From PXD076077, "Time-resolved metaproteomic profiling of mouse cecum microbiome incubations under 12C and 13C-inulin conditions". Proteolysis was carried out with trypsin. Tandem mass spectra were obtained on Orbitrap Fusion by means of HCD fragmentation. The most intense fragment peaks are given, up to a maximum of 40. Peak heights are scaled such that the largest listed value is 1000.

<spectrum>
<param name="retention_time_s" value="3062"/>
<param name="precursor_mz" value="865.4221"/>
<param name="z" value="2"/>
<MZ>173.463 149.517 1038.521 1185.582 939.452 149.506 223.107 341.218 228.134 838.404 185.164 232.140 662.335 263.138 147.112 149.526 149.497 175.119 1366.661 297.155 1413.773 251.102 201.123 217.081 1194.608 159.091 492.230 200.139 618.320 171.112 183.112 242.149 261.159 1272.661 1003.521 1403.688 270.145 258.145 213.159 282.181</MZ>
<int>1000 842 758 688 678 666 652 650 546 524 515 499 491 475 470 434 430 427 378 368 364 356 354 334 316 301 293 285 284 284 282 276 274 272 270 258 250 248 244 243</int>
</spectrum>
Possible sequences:
1. SYLGDGVVTGYGTIDGR, confident
Modifications: none | Chemical formula: C75H116N20O27 | Share of listed intensity explained: 30% | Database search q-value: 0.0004
Labelled peaks: 175.119 y1 | 223.107 a2 | 232.140 y2 | 251.102 b2 | 258.145 VTG internal | 618.320 y6 | 838.404 y8 | 939.452 y9 | 1038.521 y10 | 1194.608 y12 | 1366.661 y14